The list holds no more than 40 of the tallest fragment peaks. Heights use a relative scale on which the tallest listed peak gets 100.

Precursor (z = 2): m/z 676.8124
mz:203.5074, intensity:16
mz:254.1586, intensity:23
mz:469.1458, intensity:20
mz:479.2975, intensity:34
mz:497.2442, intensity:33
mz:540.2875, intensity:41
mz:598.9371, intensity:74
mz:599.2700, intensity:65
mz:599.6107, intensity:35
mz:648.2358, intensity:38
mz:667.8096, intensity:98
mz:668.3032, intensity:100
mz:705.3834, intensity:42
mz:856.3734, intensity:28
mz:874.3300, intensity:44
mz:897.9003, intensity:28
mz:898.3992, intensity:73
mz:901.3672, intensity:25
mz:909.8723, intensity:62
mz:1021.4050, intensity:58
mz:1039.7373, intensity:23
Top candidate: RPNEC[Trioxidation]PEFGKK
Match confidence: 0.90
Error: -6.5 ppm
Matched intensity: 52%
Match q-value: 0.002
Protein: Hydrogenase expression/formation protein HypD (Fjoh_3912, A5FCZ4)
Protein's organism: Flavobacterium johnsoniae
Observed mass: 1351.610 Da
Residues the ladder does not order: R1-P2, N3-E4, P6-E7, G9-K11
Assigned peaks:
* 479.2975 = y4
* 705.3834 = y6
* 856.3734 = y7
* 254.1586 = b2
* 497.2442 = b4
* 648.2358 = b5
* 874.3300 = b7
* 1021.4050 = b8
* 667.8096 = prec-H2O^2
* 668.3032 = prec-NH3^2

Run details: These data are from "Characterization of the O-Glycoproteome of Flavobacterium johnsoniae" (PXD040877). The biological material was derived from Flavobacterium johnsoniae UW101. Recorded for this sample: strain: UW101; material: soluble fraction; extract: SDS-PAGE gel bands, trypsin digest. Cleavage enzyme: trypsin. Which instrument? Orbitrap Fusion Lumos.